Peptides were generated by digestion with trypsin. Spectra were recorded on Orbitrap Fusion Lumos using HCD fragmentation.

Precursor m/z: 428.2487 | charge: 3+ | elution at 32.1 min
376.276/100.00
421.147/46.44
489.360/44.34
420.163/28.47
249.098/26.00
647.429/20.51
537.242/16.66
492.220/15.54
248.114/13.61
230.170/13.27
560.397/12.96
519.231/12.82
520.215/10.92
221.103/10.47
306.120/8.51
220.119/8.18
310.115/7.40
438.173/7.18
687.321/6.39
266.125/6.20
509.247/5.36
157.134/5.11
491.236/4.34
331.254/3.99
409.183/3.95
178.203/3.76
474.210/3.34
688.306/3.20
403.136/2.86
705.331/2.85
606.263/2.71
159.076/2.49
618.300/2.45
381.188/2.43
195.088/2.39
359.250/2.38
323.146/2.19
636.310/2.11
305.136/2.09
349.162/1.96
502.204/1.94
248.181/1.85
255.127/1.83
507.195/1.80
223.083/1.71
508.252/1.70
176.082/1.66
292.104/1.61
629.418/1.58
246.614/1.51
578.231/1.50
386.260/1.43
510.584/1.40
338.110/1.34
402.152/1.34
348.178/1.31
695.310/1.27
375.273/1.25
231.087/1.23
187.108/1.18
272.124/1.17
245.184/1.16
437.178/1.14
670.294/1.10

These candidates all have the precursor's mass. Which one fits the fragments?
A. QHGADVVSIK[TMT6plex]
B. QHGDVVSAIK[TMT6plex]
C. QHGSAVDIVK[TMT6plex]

B.

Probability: 99%
Ion assignments:
* 376.276 = y1
* 421.147 = b4-NH3
* 489.360 = y2
* 420.163 = b4-H2O
* 249.098 = b2-NH3
* 647.429 = y4
* 537.242 = b5
* 248.114 = b2-H2O
* 230.170 = intact tag
* 560.397 = y3
* 519.231 = b5-H2O
* 520.215 = b5-NH3
* 306.120 = b3-NH3
* 310.115 = HGD internal
* 438.173 = b4
* 266.125 = b2
* 509.247 = a5
* 409.183 = HGDV internal
* 705.331 = b7-H2O
* 159.076 = SA internal
* 618.300 = b6-H2O
* 195.088 = HG internal
* 359.250 = y1-NH3
* 323.146 = b3
* 636.310 = b6
* 305.136 = b3-H2O
* 629.418 = y4-H2O
* 187.108 = VS internal
* 272.124 = GDV internal
* 245.184 = y2 2+